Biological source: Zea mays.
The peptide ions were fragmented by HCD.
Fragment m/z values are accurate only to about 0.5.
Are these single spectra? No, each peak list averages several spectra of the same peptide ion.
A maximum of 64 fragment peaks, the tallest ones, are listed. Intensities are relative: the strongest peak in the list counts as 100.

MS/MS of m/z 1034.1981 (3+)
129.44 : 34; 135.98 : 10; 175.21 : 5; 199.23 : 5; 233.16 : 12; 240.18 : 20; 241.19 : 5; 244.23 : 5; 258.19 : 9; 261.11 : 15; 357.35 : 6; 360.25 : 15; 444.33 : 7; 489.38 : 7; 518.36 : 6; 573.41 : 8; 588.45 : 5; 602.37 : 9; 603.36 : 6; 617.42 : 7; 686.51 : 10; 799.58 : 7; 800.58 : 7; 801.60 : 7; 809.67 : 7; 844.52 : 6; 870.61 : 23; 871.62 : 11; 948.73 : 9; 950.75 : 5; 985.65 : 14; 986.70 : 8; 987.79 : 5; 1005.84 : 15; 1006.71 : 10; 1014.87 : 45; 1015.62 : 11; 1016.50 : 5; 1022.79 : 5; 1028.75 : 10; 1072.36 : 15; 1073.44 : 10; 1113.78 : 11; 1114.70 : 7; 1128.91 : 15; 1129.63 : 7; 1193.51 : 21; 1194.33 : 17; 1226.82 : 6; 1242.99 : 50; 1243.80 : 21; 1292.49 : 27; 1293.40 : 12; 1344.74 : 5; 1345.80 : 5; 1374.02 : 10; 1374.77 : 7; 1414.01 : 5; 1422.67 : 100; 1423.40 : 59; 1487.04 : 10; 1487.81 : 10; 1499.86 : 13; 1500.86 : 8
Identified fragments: y1 +R at 175.21, y4 +IVG at 444.33, y5 +E at 573.41, y6 +L at 686.51, y7 +L at 799.58, y8 +A at 870.61, y9 +D at 985.65, y10 +Q at 1113.78, y11 +I at 1226.82, y14 +GSE at 1499.86, y17^2+ +RED at 950.75, y18^2+ +Q at 1014.87, y19^2+ +D at 1072.36, y20^2+ +L at 1128.91, y21^2+ +E at 1193.51, y22^2+ +V at 1242.99, y23^2+ +V at 1292.49, y24^2+ +Y at 1374.02, y25^2+ +P at 1422.67, y25^3+ at 948.73, y26^2+ +E at 1487.04, b2 +KE at 258.19, b2^2+ at 129.44, b4 +PY at 518.36, b5 +V at 617.42, b13^2+ at 801.60, y18-H2O^2+ at 1005.84, b2-H2O at 240.18, Y immonium at 135.98, y8 isotope at 871.62, y9 isotope at 986.70, y10 isotope at 1114.70, y14 isotope at 1500.86
Best hit: KEPYVVELDQREDGSEIQDALLEIVGR (99%)
Modified residues: none; Calculated mass: 3099.5724 Da; Share of listed intensity explained: 64%; Cleavages seen: 20 of 26